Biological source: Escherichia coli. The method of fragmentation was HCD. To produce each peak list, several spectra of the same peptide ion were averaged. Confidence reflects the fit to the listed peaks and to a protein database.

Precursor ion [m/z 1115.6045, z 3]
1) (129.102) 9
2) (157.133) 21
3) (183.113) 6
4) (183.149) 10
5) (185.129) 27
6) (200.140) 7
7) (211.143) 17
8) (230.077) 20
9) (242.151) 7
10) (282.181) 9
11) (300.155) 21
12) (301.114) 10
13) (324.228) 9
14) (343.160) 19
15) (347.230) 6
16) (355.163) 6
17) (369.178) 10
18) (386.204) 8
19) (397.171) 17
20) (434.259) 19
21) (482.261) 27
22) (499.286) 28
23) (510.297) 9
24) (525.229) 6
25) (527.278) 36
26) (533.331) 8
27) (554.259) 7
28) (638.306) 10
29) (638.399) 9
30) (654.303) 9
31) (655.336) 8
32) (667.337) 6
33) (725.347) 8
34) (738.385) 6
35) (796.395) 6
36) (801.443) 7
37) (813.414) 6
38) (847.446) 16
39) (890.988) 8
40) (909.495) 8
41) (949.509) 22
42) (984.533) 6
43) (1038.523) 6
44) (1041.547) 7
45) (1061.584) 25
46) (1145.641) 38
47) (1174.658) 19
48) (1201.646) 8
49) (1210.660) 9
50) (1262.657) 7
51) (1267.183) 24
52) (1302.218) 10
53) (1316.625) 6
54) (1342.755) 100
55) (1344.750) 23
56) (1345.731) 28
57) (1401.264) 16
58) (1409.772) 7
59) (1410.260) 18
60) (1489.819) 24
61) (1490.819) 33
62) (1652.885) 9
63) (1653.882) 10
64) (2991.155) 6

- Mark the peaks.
  129.102,y1-H2O
157.133,a2
183.149,int. PI-CO
185.129,b2
211.143,int. PI
230.077,int. DN
242.151,int. LQ
282.181,int. PAL
300.155,b3
301.114,int. ADN
324.228,int. PIL
343.160,int. DNL
347.230,y3
397.171,b4-NH3
434.259,y4
499.286,a5
510.297,int. PILAD
527.278,b5
533.331,y5
554.259,int. DKYF
638.306,b6-NH3
655.336,b6
725.347,b7-NH3
796.395,b8-NH3
813.414,b8
847.446,y8
890.988,y16 2+
1038.523,b10-NH3
1041.547,b19-H2O 2+
1061.584,y10
1145.641,y21 2+
1174.658,y11
1201.646,y22-NH3 2+
1302.218,y24 2+
1342.755,y13
1345.731,y25 2+
1401.264,y26-NH3 2+
1409.772,y26 2+
1410.260,y26 2+ 13C
1489.819,y14
1490.819,b28-H2O 2+
1652.885,y15
1653.882,y15 13C

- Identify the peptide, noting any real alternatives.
  1. LADNLQSALEPILADKYFPALLTGEQVSSLK (confidence 0.99)

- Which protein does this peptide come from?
  Cytidine deaminase (cdd, P0ABF6), residues 12 to 42.

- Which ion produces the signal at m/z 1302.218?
  That's y24 2+ at m/z 1302.218, in other words the last 24 residues (ALEPILADKYFPALLTGEQVSSLK), charge 2+.

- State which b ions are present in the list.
  b2, b3, b5, b6 and b8.